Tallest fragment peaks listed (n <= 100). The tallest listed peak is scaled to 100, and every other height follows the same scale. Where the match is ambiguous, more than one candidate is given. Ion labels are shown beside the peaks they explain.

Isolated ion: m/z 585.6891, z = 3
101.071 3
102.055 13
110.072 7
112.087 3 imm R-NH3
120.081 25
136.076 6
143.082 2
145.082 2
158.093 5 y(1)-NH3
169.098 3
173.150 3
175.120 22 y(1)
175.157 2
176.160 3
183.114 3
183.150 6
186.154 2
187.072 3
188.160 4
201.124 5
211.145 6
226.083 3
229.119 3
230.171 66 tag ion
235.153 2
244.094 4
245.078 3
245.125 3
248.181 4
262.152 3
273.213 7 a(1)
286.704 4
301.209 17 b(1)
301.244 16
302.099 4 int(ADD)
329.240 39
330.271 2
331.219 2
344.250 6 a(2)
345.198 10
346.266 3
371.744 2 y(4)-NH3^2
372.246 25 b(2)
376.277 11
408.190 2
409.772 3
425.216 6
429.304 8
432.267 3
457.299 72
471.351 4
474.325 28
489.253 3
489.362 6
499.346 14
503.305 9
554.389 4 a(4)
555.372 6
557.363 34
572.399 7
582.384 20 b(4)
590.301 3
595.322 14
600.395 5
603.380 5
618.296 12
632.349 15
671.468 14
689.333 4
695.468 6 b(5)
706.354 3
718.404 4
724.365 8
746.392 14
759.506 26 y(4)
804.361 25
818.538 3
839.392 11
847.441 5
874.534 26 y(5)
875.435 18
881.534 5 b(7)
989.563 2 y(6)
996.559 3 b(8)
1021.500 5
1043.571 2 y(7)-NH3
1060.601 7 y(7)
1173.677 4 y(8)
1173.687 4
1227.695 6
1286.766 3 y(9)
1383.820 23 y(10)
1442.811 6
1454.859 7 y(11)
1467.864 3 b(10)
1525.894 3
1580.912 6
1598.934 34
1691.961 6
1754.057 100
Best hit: [TMT6plex]-AAPLLADDNK[TMT6plex]LR [0.99]
PTMs: a TMT 6/10/11-plex tag on the N-terminus and a TMT 6/10/11-plex tag on K10
Molecular formula: C72[13C]8H137N19[15N]2O22
Calculated mass: 1754.0456 Da
Bond coverage: 10 of 11
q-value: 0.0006
From protein: Arylacetamide deacetylase (AADAC, P22760)
Protein positions: 319-330
Taxon: Homo sapiens

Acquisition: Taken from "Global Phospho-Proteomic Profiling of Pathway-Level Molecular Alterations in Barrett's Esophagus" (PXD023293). Taxonomy: Homo sapiens. Pilot study mapping proteome and phosphoproteome changes in Barrett's esophagus lesions versus paired adjacent normal squamous tissue and biopsies from non-Barrett's patients. Two cohorts of ten biopsies each (discovery, deeply fractionated; validation, shallow) were TMT-multiplexed, with phosphopeptide enrichment. Experimental condition: material: esophageal biopsy; multiplexed: Barrett's esophagus, paired adjacent normal and non-Barrett's control biopsies. Digested with trypsin. For these measurements the instrument was Q Exactive HF-X. The peak lists were processed by MaxQuant, which moves fragments of known charge to their 1+ m/z.